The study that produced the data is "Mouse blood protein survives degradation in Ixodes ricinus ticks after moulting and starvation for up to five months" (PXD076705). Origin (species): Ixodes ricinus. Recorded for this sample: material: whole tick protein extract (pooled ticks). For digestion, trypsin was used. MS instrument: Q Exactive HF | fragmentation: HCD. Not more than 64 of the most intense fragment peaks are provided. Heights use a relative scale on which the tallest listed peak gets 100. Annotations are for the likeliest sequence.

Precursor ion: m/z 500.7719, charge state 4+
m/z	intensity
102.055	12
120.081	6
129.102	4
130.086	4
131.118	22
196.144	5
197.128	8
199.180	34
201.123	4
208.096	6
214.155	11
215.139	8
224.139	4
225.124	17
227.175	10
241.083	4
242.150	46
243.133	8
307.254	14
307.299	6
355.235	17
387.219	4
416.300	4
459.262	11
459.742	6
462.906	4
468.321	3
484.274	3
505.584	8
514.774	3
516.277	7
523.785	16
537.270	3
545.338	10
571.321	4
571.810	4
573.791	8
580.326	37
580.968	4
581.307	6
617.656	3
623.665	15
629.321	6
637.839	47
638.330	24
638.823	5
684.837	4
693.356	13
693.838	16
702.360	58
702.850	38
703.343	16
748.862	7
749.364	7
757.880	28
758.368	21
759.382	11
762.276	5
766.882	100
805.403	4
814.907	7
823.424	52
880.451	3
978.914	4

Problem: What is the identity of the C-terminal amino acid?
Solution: K (lysine).

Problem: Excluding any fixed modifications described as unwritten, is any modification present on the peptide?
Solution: No, none.

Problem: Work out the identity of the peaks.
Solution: y12^2 (766.882), y11^2 (702.360), y13^2 (823.424), y10^2 (637.839), b2 (242.150), y9^2 (580.326), internal LL-CO (199.180), y12-H2O^2 (757.880), y12-NH3^2 (758.368), b2-NH3 (225.124), b3 (355.235), y8^2 (523.785), y11-H2O^2 (693.356), imm. E (102.055), a2 (214.155), y7^2 (459.262), y4 (545.338), internal LL (227.175), internal LE (243.133), internal LE-CO (215.139), y13-NH3^2 (814.907), b14^3 13C (581.307), y10-NH3^2 (629.321), b2-H2O (224.139), b14^3 (580.968), y3 (416.300), y1-H2O (129.102), y9-NH3^2 (571.810), y9^3 (387.219), y1-NH3 (130.086), y9-H2O^2 (571.321), y8-H2O^2 (514.774), b4 (468.321), internal QLLE (484.274)

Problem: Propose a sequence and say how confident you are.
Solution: IQLLEEDLERSEERLK (prob. 0.99)

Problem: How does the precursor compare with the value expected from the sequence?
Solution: We calculate m/z 500.7719, so the error is 0.0 ppm.

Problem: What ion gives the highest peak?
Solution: m/z 766.882 represents y12^2, namely the last 12 residues (EEDLERSEERLK), charge 2+.

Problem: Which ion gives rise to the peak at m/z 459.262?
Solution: The annotation at m/z 459.262 is y7^2, which stands for the last 7 residues (RSEERLK), charge 2+.

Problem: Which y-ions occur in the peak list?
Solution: y3, y4, y7, y8, y9, y10, y11, y12 and y13.